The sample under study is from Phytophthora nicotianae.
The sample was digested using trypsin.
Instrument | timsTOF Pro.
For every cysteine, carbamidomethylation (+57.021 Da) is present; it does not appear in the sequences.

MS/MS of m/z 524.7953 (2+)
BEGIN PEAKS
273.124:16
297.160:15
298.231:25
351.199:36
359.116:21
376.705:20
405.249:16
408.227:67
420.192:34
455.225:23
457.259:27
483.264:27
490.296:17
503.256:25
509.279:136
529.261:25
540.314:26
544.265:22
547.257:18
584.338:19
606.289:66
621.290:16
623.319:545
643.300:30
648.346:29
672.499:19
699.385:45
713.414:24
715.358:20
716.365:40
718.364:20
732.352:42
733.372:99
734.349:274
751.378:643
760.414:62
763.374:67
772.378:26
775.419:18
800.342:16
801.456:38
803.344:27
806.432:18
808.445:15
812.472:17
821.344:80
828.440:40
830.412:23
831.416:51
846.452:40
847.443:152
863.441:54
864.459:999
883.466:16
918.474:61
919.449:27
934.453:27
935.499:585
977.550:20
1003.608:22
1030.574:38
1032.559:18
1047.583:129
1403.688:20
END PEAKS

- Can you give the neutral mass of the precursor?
  In daltons, 1047.576, from (m/z − 1.00728) × 2.

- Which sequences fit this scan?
  LALQNTGFGK (99%)

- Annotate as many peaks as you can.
  * 351.199 = y3
* 408.227 = y4
* 420.192 = internal-NTGF
* 509.279 = y5
* 540.314 = b5
* 606.289 = y6-NH3
* 623.319 = y6
* 733.372 = y7-H2O
* 734.349 = y7-NH3
* 751.378 = y7
* 828.440 = b8-NH3
* 846.452 = y8-H2O
* 847.443 = y8-NH3
* 864.459 = y8
* 918.474 = y9-NH3
* 935.499 = y9

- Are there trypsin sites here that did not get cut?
  No missed cleavages.

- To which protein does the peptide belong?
  NPP1 protein (AM587_10006453, A0A0W8DKL9), residues 588 to 597 (shared; other genes: 4).

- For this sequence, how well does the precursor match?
  Calculated m/z: 524.7929; error: +4.5 ppm.

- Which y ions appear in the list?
  y3, y4, y5, y6, y7, y8 and y9.